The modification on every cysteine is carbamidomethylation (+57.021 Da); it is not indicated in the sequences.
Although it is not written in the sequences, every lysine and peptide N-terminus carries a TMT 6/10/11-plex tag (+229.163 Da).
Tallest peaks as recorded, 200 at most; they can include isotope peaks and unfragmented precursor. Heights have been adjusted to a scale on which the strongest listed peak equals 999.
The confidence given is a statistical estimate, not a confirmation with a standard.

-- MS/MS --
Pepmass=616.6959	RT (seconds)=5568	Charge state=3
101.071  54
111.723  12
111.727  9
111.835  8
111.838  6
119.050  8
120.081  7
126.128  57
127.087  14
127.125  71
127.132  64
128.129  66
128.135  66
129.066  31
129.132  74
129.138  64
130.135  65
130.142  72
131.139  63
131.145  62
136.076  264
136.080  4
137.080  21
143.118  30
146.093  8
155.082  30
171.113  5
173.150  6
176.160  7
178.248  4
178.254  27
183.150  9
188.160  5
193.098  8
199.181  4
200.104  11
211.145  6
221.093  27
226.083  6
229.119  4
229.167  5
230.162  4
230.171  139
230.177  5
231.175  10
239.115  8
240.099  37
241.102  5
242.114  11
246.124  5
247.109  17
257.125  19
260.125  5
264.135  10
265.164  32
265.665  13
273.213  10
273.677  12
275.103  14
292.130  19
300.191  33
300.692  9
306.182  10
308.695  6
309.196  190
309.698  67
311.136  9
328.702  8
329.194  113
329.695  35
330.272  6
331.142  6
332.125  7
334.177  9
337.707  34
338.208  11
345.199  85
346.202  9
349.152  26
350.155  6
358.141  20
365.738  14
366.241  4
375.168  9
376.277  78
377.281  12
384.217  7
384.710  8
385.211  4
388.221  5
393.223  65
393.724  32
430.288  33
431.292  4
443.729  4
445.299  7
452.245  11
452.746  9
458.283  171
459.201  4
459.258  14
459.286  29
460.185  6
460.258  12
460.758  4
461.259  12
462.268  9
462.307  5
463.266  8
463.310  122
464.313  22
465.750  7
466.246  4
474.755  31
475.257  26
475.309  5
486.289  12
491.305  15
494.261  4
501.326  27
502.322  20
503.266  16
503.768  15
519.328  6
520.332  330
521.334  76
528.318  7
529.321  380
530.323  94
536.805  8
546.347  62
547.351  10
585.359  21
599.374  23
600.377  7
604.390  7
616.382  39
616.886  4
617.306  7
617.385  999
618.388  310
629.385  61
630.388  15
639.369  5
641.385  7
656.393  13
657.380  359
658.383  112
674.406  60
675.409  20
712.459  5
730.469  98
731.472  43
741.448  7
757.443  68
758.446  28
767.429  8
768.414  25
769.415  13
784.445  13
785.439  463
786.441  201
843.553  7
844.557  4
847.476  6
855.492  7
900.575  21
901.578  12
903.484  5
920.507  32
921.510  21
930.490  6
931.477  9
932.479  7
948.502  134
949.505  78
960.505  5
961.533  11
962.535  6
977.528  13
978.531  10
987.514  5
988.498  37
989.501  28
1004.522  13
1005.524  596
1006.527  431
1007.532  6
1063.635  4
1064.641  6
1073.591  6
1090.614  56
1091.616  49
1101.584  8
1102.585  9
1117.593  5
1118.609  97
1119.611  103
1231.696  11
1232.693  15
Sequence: DLAQQYGILPGSK
Assignment confidence: 0.99
Mods: only the fixed ones
Precursor error: +5.4 ppm
Matched intensity: 72%
Bond coverage: 12 of 12
From protein: Ribonucleoside-diphosphate reductase (Dhaf_0267, B8G0R6)
Protein's organism: Desulfitobacterium hafniense
Measured neutral mass: 1847.066 Da
Marked peaks:
m/z 101.071: imm. Q
m/z 126.128: tag reporter
m/z 127.087: PG-CO internal
m/z 127.125: tag reporter
m/z 127.132: tag reporter
m/z 128.129: tag reporter
m/z 128.135: tag reporter
m/z 129.132: tag reporter
m/z 129.138: tag reporter
m/z 130.135: tag reporter
m/z 130.142: tag reporter
m/z 131.139: tag reporter
m/z 131.145: tag reporter
m/z 136.076: imm. Y
m/z 137.080: imm. Y isotope
m/z 143.118: GI-CO internal
m/z 155.082: PG internal
m/z 171.113: GI internal
m/z 183.150: LP-CO internal
m/z 193.098: YG-CO internal
m/z 200.104: AQ internal
m/z 211.145: LP internal
m/z 221.093: YG internal
m/z 230.171: tag ion
m/z 231.175: tag ion isotope
m/z 242.114: PGS internal
m/z 257.125: QQ internal
m/z 264.135: QY-CO internal
m/z 292.130: QY internal
m/z 300.191: y4-H2O++
m/z 300.692: y4-H2O++ isotope
m/z 309.196: y4++
m/z 309.698: y4++ isotope
m/z 334.177: YGI internal
m/z 345.199: b1+
m/z 346.202: b1+ isotope
m/z 349.152: QYG internal
m/z 350.155: QYG internal isotope
m/z 365.738: y5++
m/z 366.241: y5++ isotope
m/z 376.277: y1+
m/z 377.281: y1+ isotope
m/z 430.288: a2+
m/z 431.292: a2+ isotope
m/z 445.299: y2-H2O+
m/z 458.283: b2+
m/z 459.286: b2+ isotope
m/z 463.310: y2+
m/z 464.313: y2+ isotope
m/z 501.326: a3+
m/z 502.322: y3-H2O+
m/z 520.332: y3+
m/z 521.334: y3+ isotope
m/z 529.321: b3+
m/z 530.323: b3+ isotope
m/z 599.374: y4-H2O+
m/z 600.377: y4-H2O+ isotope
m/z 629.385: a4+
m/z 630.388: a4+ isotope
m/z 639.369: b4-H2O+
m/z 657.380: b4+
m/z 658.383: b4+ isotope
m/z 712.459: y5-H2O+
m/z 730.469: y5+
m/z 731.472: y5+ isotope
m/z 757.443: a5+
m/z 758.446: a5+ isotope
m/z 767.429: b5-H2O+
m/z 768.414: b5-NH3+
m/z 769.415: b5-NH3+ isotope
m/z 785.439: b5+
m/z 786.441: b5+ isotope
m/z 843.553: y6+
m/z 844.557: y6+ isotope
m/z 900.575: y7+
m/z 901.578: y7+ isotope
m/z 920.507: a6+
m/z 921.510: a6+ isotope
m/z 930.490: b6-H2O+
m/z 931.477: b6-NH3+
m/z 932.479: b6-NH3+ isotope
m/z 948.502: b6+
m/z 949.505: b6+ isotope
m/z 977.528: a7+
m/z 978.531: a7+ isotope
m/z 987.514: b7-H2O+
m/z 988.498: b7-NH3+
m/z 989.501: b7-NH3+ isotope
m/z 1005.524: b7+
m/z 1006.527: b7+ isotope
m/z 1007.532: b7+ 2nd isotope
m/z 1063.635: y8+
m/z 1090.614: a8+
m/z 1091.616: a8+ isotope
m/z 1101.584: b8-NH3+
m/z 1102.585: b8-NH3+ isotope
m/z 1118.609: b8+
m/z 1119.611: b8+ isotope
m/z 1231.696: b9+
m/z 1232.693: b9+ isotope
Another precursor seems to contribute: AGGAVAQAFDQIDK, 3+, precursor 617.02. Ions: b4+ 486.289, y2+ 491.305, b5+ 585.359, y3+ 604.390, b6+ 656.393, y5+ 847.476, b8+ 855.492, b10+ 1117.593

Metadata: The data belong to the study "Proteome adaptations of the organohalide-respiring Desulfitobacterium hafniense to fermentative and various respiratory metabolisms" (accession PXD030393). Sampled organism(s): Desulfitobacterium hafniense DCB-2. Protein digestion was performed with trypsin. The fragmentation method was HCD, and the measurements were made on Orbitrap Fusion Lumos.